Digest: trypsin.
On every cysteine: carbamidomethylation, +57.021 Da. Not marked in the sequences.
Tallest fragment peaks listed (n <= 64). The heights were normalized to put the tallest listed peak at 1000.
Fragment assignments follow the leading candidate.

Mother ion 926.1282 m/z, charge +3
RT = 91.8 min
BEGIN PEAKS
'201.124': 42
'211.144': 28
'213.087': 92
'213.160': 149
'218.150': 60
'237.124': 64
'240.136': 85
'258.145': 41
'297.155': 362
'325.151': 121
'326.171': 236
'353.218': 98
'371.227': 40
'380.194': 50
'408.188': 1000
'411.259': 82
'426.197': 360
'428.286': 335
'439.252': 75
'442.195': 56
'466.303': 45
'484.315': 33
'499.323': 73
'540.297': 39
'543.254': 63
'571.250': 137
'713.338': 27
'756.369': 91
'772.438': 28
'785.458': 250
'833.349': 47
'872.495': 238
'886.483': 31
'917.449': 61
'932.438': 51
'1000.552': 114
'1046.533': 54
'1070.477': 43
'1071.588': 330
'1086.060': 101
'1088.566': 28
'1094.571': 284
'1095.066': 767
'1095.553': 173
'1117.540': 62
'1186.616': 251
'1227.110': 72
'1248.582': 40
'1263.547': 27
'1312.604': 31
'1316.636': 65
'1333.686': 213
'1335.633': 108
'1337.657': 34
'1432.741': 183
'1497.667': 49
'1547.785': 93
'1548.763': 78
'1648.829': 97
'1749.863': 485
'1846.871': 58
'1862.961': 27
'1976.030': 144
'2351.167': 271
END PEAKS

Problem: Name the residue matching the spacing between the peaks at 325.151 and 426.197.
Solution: The observed gap, 101.046, agrees with the residue mass of threonine (T), 101.048.

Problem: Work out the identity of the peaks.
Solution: internal VT at 201.124; internal PL at 211.144; internal PD at 213.087; internal GVT-18 at 240.136; internal GVT at 258.145; a4 at 297.155; b4 at 325.151; internal PDL at 326.171; b5-18 at 408.188; b5 at 426.197; internal PDLI at 439.252; b6-18 at 571.250; y7 at 785.458; y8 at 872.495; y9 at 1000.552; y10 at 1071.588; y20-17^2+ at 1086.060; y20^2+ at 1094.571; y11 at 1186.616; y12 at 1333.686; y13 at 1432.741; y14 at 1547.785; y15 at 1648.829; y16 at 1749.863; y17 at 1862.961; y18 at 1976.030; y21 at 2351.167

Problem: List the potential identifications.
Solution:
- (pyro)-QGGVTYPDLITTDVFDAQSPLNTGKR (99%)